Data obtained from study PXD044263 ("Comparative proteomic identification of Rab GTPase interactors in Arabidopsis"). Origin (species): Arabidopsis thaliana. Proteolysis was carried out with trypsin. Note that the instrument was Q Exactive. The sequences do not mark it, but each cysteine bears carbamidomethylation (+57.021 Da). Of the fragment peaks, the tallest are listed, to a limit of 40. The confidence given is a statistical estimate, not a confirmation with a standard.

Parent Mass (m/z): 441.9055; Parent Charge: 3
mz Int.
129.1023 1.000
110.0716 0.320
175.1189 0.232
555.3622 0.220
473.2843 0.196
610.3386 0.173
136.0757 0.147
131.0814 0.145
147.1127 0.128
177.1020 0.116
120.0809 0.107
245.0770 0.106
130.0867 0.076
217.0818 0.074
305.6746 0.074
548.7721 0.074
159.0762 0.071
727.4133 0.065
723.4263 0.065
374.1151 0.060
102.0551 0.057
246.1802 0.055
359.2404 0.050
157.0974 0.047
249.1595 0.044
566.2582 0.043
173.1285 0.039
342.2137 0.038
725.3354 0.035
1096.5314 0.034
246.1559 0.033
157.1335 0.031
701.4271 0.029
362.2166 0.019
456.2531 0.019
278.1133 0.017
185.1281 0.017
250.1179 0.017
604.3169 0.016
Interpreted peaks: y1 +R (175.1189) | y2 +A (246.1559) | y3 +L (359.2404) | y4 +N (473.2843) | y5 +H (610.3386) | y5 2+ (305.6746) | y6 +L (723.4263) | y6 2+ (362.2166) | y9 +DEE (1096.5314) | y9 2+ (548.7721) | y3-NH3 (342.2137) | y4-NH3 (456.2531) | E immonium (102.0551) | H immonium (110.0716)
Best match: VKDEELHNLAR (secure)
Modifications: none
Mass error: +0.3 ppm
Matched intensity: 34%
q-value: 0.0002